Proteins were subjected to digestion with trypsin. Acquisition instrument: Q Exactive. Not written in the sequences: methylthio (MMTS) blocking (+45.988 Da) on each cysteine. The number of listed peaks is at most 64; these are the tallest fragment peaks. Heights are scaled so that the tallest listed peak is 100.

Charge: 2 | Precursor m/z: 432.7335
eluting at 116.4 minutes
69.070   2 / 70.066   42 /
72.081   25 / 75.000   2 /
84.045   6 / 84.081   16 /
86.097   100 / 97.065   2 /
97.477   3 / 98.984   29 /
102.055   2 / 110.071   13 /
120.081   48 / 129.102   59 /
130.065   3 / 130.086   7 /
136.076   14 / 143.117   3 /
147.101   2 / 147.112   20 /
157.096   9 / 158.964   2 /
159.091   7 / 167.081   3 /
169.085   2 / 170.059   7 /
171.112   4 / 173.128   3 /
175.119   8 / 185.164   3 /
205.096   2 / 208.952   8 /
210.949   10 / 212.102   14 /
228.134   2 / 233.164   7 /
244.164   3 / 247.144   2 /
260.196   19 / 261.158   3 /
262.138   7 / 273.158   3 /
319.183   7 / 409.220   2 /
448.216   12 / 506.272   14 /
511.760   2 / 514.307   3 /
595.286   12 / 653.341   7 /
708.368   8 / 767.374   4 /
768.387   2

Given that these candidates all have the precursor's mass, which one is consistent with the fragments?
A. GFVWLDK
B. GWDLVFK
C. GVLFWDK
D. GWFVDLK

C (GVLFWDK). The b and y ions that match come to 3 for A, 1 for B, 6 for C and 2 for D.

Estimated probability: 0.99
Explained peaks:
147.112 → y1
262.138 → y2
448.216 → y3
595.286 → y4
708.368 → y5
157.096 → b2
130.086 → y1-NH3
129.102 → a2
233.164 → int(LF-CO)
261.158 → int(LF)
72.081 → imm. V
84.081 → imm. K-NH3
86.097 → imm. L/I
120.081 → imm. F
159.091 → imm. W